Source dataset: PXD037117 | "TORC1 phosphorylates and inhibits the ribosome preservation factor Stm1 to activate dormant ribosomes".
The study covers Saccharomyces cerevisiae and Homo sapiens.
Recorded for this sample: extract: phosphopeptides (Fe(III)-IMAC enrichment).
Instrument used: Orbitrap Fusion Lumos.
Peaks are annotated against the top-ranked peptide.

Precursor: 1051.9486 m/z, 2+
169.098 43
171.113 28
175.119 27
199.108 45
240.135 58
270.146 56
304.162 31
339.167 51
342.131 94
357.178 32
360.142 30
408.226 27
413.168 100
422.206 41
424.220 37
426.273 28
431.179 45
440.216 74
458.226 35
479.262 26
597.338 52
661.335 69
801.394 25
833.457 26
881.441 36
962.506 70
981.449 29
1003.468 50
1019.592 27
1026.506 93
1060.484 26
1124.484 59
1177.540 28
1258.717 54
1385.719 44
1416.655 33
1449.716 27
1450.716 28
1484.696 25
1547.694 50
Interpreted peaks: 175.119 y1 +R | 304.162 y2 +E | 661.335 y5 +PM[Oxidation]I | 1124.484 y9 | 199.108 b2 +TP | 270.146 b3 +A | 357.178 b4 +S | 458.226 b5 +T | 597.338 y5-CH4SO | 801.394 y7-H3PO4 | 1026.506 y9-H3PO4 | 1060.484 y9-CH4SO | 1547.694 y14-H3PO4 | 339.167 b4-H2O | 440.216 b5-H2O | 881.441 b10-H3PO4 | 171.113 a2 | 169.098 int(PA)
Putative peptide: TPASTPVS[Phospho]GTPQAS[Phospho]PM[Oxidation]IER
How sure: medium, 75%
Next best: TPASTPVSGT[Phospho]PQAS[Phospho]PM[Oxidation]IER (very low, 25%)
The peaks do not settle the modification site.